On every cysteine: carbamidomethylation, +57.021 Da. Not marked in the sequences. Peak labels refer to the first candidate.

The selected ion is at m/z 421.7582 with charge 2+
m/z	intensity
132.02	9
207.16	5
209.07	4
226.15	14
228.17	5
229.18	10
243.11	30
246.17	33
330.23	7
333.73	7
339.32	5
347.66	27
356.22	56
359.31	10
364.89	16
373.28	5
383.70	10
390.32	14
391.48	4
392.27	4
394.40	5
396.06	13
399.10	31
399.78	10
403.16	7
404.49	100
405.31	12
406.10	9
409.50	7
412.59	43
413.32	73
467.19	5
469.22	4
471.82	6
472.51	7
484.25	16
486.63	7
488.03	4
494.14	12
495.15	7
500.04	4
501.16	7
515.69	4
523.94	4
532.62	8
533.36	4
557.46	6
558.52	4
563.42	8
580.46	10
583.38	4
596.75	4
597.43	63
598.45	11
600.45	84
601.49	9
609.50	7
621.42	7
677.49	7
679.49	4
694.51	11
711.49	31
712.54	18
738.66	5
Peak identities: 132.02 y1 +L, 246.17 y2 +N, 359.31 y3 +I, 600.45 y5 +KI, 364.89 y6^2+ +Q, 243.11 b2 +NQ, 484.25 b4 +KI, 597.43 b5 +I, 711.49 b6 +N, 356.22 b6^2+, 228.17 y2-H2O, 229.18 y2-NH3, 583.38 y5-NH3, 226.15 b2-NH3, 580.46 b5-NH3, 694.51 b6-NH3, 412.59 parent-H2O^2+, 598.45 b5 iso1, 601.49 y5 iso1, 712.54 b6 iso1
Putative IDs:
* NQKIINL [0.99]
Theoretical neutral mass: 841.5022 Da | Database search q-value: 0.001

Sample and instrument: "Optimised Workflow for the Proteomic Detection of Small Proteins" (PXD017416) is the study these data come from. Species sampled: Bacillus subtilis subsp. subtilis str. 168. Experimental condition: strain: 168 trp+; material: cells (intracellular proteins); extract: Arg-C digest; method: LTQ Orbitrap Elite, CID. The fragmentation method was CID. Fragment m/z values are accurate only to about 0.5.